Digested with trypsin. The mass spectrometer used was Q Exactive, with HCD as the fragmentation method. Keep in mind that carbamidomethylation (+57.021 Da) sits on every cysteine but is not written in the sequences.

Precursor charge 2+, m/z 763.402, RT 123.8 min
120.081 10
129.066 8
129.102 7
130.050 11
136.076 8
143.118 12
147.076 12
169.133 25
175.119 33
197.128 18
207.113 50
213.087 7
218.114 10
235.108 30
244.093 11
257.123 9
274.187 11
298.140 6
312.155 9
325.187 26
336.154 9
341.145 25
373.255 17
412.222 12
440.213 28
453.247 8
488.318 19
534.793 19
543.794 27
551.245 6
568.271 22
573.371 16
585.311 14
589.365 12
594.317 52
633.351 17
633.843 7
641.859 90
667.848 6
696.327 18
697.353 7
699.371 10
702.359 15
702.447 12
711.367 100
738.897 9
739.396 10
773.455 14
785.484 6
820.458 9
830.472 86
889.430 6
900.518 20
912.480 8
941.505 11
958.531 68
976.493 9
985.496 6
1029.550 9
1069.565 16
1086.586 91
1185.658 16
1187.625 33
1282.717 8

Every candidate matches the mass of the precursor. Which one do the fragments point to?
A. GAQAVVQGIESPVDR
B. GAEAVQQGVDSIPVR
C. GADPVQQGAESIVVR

Answer: C
Matched ions (b and y): 5 for A, 4 for B and 19 for C.

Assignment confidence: confident
Peak labels:
b2 129.066
internal PV-CO 169.133
y1 175.119
internal PV 197.128
internal DP 213.087
b3 244.093
internal QQ 257.123
y2 274.187
internal DPV 312.155
internal PVQ 325.187
b4 341.145
y3 373.255
a5 412.222
b5 440.213
internal PVQQ 453.247
y10-H2O(2+) 534.793
y10(2+) 543.794
b6-NH3 551.245
b6 568.271
y5 573.371
y12-NH3(2+) 633.351
y12(2+) 641.859
b7 696.327
y13(2+) 699.371
y7 773.455
y8 830.472
y9-NH3 941.505
y9 958.531
y10-NH3 1069.565
y10 1086.586
y11 1185.658
y12 1282.717